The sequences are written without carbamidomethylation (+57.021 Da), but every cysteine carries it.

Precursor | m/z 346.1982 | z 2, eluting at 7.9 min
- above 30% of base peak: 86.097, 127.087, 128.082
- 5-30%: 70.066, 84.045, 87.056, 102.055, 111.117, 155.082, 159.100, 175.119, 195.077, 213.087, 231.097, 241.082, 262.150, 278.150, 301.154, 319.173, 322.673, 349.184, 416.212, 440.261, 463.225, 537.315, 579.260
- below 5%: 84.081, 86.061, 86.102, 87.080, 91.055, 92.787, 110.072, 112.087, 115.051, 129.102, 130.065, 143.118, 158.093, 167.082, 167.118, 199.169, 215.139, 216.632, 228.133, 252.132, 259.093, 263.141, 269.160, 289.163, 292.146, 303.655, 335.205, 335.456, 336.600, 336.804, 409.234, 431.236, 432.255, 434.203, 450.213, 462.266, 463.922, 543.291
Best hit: GPPPAPR, 0.60
Marked peaks: [(127.087, "a2"), (70.066, "imm. P"), (537.315, "y5"), (155.082, "b2"), (349.184, "b4"), (175.119, "y1"), (440.261, "y4"), (158.093, "y1-NH3"), (112.087, "imm. R-NH3"), (269.160, "y5++"), (252.132, "b3")]

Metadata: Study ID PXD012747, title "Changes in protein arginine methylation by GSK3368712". The sample under study is from Homo sapiens. Proteolysis was carried out with trypsin. The fragmentation method was HCD.